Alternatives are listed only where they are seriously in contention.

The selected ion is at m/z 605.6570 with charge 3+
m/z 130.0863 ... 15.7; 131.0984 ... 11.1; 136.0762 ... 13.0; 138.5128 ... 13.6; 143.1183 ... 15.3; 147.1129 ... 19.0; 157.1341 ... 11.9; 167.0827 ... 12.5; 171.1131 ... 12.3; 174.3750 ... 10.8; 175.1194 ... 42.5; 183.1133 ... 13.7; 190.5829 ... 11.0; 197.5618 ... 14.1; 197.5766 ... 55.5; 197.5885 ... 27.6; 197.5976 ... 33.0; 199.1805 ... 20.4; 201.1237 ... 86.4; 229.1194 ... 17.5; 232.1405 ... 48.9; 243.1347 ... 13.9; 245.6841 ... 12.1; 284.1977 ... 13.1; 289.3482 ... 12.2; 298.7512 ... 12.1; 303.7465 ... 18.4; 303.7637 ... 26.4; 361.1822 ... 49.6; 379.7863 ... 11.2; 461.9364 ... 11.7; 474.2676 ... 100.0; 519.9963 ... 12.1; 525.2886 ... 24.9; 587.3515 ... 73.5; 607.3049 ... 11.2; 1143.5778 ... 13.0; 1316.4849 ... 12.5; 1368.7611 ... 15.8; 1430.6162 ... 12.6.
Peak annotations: [(175.1194, "y1+"), (232.1405, "y2+"), (361.1822, "y3+"), (474.2676, "y4+"), (587.3515, "y5+"), (171.1131, "b2+"), (284.1977, "b3+"), (143.1183, "a2+")]
Peptide: IGIIGGTGLDDSEILEGR [0.90]
Modified residues: none | Theoretical neutral mass: 1813.9422 Da | Precursor error: +3.9 ppm | Cleavages seen: 7 of 17 | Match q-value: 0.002 | Precursor neutral mass: 1813.949 Da

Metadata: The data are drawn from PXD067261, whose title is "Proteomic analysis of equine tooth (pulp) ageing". The sample was sourced from Equus caballus. Sample conditions: material: dental pulp of cheek tooth; extract: guanidine hydrochloride extract. Digestion: trypsin. Measured on Q Exactive HF.